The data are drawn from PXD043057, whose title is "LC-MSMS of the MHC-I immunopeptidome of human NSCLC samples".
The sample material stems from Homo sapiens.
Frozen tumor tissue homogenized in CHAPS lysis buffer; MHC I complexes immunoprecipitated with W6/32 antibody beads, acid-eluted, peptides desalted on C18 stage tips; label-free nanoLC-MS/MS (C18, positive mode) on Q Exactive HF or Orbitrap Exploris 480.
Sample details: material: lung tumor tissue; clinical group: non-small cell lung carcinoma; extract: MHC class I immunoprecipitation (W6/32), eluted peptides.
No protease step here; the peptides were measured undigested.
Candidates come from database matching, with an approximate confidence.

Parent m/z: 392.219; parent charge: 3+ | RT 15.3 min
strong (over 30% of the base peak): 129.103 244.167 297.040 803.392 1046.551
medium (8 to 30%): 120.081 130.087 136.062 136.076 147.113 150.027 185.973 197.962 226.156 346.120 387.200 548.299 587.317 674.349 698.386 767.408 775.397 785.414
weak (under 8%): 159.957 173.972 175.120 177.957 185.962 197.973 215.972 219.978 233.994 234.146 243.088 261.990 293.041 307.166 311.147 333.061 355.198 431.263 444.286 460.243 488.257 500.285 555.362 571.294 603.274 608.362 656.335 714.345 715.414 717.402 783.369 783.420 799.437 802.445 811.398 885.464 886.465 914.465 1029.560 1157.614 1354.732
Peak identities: 129.103 y1-H2O; 130.087 y1-NH3; 147.113 y1; 226.156 y2-H2O; 244.167 y2; 355.198 y3-H2O; 460.243 y4; 698.386 b6-NH3; 715.414 b6; 785.414 b7-NH3; 802.445 b7; 914.465 b8-NH3; 1046.551 y9
Sequences that fit: {"KTRTLDSEPK": "almost certain, 99%"}
PTMs: none | Monoisotopic mass: 1173.6354 Da | Share of listed intensity explained: 43% | Bond coverage: 5 of 9 | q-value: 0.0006 | Taxon: Homo sapiens | Observed mass: 1173.635 Da | Order not shown by the fragments: T2-D6